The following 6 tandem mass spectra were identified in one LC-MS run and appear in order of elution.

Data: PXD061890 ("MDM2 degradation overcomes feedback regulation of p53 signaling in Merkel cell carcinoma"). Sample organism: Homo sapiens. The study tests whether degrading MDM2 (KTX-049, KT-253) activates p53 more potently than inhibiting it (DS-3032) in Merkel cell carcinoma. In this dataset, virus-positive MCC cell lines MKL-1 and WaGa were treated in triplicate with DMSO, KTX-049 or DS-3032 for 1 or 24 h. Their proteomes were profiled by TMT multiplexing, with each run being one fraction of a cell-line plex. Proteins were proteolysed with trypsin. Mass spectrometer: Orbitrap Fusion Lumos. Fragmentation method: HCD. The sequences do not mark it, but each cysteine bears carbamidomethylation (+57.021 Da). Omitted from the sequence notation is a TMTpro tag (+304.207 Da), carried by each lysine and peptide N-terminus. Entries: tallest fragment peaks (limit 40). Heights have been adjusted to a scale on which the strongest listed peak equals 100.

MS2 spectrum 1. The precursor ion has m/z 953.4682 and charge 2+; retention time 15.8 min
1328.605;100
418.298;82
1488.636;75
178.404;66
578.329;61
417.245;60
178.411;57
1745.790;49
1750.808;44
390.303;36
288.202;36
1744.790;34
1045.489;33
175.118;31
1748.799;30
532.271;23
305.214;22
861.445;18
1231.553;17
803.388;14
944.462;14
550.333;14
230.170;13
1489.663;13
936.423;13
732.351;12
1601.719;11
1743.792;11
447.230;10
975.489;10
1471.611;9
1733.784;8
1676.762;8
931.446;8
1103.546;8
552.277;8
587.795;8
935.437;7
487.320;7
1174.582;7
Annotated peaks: y1 175.118, y2 288.202, y3 417.245, y4 532.271, y6 732.351, y7 803.388, y8 931.446, y9 1045.489, y11 1231.553, y12 1328.605, y13 1488.636, b1 418.298, b2 578.329, b5 861.445, b6 975.489, b7 1103.546, b8 1174.582, y13-17 1471.611, a1 390.303, a2 550.333, precursor-18^2 944.462, tag ion 305.214
Proposed peptide: ICPGENQAAEDELR (99%)
Theoretical neutral mass: 1904.9223 Da; Precursor error: -0.2 ppm; Neutral mass: 1904.922 Da; Stretches of unproven order: G4-E5, A9-E10

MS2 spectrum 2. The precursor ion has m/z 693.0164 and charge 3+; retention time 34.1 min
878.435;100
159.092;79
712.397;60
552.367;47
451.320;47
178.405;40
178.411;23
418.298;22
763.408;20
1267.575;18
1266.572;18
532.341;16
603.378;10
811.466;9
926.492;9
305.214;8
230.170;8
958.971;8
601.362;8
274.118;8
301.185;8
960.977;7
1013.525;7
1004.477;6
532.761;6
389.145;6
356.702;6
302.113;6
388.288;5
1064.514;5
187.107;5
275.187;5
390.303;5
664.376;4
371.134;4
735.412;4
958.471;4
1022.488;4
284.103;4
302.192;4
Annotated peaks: y1 451.320, y2 552.367, y3 712.397, y3^2 356.702, y4 811.466, y5 926.492, y6 1013.525, b1 418.298, b2 532.341, b4 763.408, b5 878.435, b6 1064.514, b8 1266.572, a1 390.303, a3 664.376, a4 735.412, int. WS 274.118, int. DW 302.113, int. DWS-18 371.134, int. DWS 389.145, imm. W 159.092, tag ion 305.214, b8 M+1 1267.575
Proposed peptide: INCADWSDVCTK (98%)
Theoretical neutral mass: 2076.0265 Da; Precursor error: +0.4 ppm; Neutral mass: 2076.027 Da; Stretches of unproven order: C3-A4

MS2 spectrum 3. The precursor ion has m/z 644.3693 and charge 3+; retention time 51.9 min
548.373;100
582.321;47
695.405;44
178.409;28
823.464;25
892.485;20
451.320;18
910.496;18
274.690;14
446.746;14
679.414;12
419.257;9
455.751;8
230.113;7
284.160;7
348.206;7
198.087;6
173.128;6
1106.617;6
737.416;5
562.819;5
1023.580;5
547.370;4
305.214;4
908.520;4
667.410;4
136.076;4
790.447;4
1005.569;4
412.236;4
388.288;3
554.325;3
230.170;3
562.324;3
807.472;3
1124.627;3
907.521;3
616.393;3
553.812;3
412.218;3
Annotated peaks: y1 451.320, y2 548.373, y2^2 274.690, y3 679.414, y4 807.472, y5 908.520, b1 419.257, b2 582.321, b3 695.405, b4 823.464, b5 910.496, b6 1023.580, b7 1124.627, y4-17 790.447, b5-18 892.485, b6-18 1005.569, b7-18 1106.617, a2 554.325, a3 667.410, int. TQ 230.113, imm. Y 136.076, tag ion 305.214
Proposed peptide: NYIQSLTQMPK (99%)
Theoretical neutral mass: 1930.0843 Da; Precursor error: +0.9 ppm; Neutral mass: 1930.086 Da; Stretches of unproven order: none

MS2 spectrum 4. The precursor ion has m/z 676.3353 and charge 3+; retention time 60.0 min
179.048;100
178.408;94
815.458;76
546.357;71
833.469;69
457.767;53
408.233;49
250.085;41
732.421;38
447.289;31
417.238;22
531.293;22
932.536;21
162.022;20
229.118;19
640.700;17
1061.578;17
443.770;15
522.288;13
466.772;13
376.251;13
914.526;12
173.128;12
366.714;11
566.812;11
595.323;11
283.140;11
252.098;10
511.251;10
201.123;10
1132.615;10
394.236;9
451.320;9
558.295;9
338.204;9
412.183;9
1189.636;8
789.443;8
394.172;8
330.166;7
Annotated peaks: y1 179.048, y2 250.085, b1 376.251, b2 447.289, b3 546.357, b5 732.421, b6 833.469, b7 932.536, b8 1061.578, b9 1132.615, b10 1189.636, b6-18 815.458, b7-18 914.526, int. TV-28 173.128, int. TV 201.123, int. VE 229.118, int. TVE 330.166
Proposed peptide: AAVEGTVEAGATVESTAC (99%)
Theoretical neutral mass: 2025.9849 Da; Precursor error: -0.4 ppm; Neutral mass: 2025.984 Da; Stretches of unproven order: E4-G5, A11-T16

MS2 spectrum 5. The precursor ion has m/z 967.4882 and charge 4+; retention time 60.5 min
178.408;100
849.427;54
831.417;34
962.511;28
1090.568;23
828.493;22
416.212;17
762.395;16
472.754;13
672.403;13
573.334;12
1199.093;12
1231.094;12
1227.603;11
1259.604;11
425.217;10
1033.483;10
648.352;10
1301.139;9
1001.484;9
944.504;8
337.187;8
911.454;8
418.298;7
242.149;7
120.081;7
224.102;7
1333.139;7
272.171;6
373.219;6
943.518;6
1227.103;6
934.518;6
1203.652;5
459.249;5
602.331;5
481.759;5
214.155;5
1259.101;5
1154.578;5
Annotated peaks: y2 272.171, y3 373.219, y5 573.334, y6 672.403, y8 828.493, y9 943.518, y23^2 1259.101, b1 418.298, b3 648.352, b4 762.395, b5 849.427, b6 962.511, b7 1090.568, b8 1203.652, y23-64^2 1227.103, b5-18 831.417, b6-18 944.504, a6 934.518, int. IQ-28 214.155, int. IQ 242.149, imm. F 120.081, y23-64^2 M+1 1227.603, y23^2 M+1 1259.604
Proposed peptide: LDDNSIQLFGPGIQPHHCDLTNM(+15.99)DGVVTVTPR (85%)
Theoretical neutral mass: 3865.9052 Da; Precursor error: +4.8 ppm; Neutral mass: 3865.924 Da; Stretches of unproven order: G10-M23, G25-V26, T28-V29, P31-R32

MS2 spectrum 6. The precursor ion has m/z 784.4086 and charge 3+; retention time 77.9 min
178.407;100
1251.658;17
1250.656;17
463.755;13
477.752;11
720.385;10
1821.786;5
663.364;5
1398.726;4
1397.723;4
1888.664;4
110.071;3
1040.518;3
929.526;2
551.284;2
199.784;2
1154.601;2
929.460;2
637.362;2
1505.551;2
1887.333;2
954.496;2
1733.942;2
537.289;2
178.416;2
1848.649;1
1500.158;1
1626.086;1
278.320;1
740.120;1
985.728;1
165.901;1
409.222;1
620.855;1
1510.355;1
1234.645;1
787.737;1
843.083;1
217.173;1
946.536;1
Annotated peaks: y9 1040.518, y11 1250.656, y12 1397.723, b4 663.364, b5 720.385, b7 954.496, b7^2 477.752, b8^2 551.284, b11 1398.726, imm. H 110.071, y11 M+1 1251.658
Proposed peptide: SGVDGPHFPLSLSTCLFGR (90%)
Theoretical neutral mass: 2350.2064 Da; Precursor error: -1.1 ppm; Neutral mass: 2350.204 Da; Stretches of unproven order: S1-D4, P6-H7, P9-L10, L12-R19